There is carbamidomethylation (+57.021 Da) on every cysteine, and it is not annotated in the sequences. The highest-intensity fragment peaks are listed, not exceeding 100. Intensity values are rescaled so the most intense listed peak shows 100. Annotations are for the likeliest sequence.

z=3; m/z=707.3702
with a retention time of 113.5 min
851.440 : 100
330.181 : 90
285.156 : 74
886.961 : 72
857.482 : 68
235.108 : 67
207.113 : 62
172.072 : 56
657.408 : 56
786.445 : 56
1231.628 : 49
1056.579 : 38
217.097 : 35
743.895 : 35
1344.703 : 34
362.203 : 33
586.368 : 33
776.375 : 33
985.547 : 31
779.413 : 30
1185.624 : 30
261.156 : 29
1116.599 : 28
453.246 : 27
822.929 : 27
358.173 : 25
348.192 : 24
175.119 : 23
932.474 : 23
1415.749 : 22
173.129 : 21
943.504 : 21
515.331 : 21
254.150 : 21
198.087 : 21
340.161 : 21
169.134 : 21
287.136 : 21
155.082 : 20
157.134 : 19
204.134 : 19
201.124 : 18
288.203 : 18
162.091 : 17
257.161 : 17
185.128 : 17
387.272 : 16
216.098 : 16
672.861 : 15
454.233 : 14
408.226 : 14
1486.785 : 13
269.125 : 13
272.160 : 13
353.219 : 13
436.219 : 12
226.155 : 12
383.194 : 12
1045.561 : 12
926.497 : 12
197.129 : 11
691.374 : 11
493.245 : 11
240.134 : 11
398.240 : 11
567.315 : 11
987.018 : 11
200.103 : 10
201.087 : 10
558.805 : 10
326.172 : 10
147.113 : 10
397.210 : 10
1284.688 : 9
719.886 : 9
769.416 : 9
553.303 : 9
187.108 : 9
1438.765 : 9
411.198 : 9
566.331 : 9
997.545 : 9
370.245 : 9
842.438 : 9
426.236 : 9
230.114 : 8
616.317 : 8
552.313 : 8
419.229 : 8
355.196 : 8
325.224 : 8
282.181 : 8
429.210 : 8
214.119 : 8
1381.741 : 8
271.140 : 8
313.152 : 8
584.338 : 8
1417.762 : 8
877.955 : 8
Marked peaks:
y1+: 147.113
y2+: 204.134
y3+: 261.156
y4+: 362.203
y5+: 493.245
y6++: 340.161
y7+: 776.375
y8+: 932.474
y9+: 1045.561
y10+: 1116.599
y10++: 558.805
y11+: 1231.628
y11++: 616.317
y13+: 1415.749
y14+: 1486.785
y14++: 743.895
y15++: 779.413
y16++: 822.929
y17++: 851.440
y18++: 886.961
y19++: 943.504
y20++: 987.018
b2+: 235.108
b3+: 348.192
b4+: 419.229
b14++: 672.861
y2-NH3+: 187.108
y17-H2O++: 842.438
y18-H2O++: 877.955
b2-H2O+: 217.097
b3-H2O+: 330.181
a2+: 207.113
internal LA-CO: 157.134
internal SL-CO: 173.129
internal LA: 185.128
internal AGS-H2O: 198.087
internal SL: 201.124
internal AAA: 214.119
internal AGS: 216.098
internal SAA: 230.114
internal SLA-H2O: 254.150
internal SLA: 272.160
internal AGSA: 287.136
First choice: FSLAGSAAALDAIRPWMTGGK
Probability: 99%
Modifications: none; Formula: C95H150N26O27S; Precursor mass error: +0.2 ppm; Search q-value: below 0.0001; Precursor neutral mass: 2119.089 Da
Apparently also in the isolation window: GNLLSVVGPVEAQAEAAQVLR (3+), giving b2+ 172.072, y1+ 175.119, b3+ 285.156, y2+ 288.203, y3+ 387.272, b4+ 398.240, y4+ 515.331, b6+ 584.338, y5+ 586.368, y6+ 657.408, y7+ 786.445, y8+ 857.482, y9+ 985.547, y10+ 1056.579, y11+ 1185.624, y12+ 1284.688, y13+ 1381.741, y14+ 1438.765

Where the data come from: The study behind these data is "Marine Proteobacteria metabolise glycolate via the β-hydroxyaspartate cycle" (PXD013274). The sample is from Paracoccus denitrificans PD1222. Conditions of this sample: strain: PD1222; material: cells; time: mid-exponential phase; extract: SDS lysate, tryptic peptides (SP3). Protein digestion was performed with trypsin. Instrument: Q Exactive.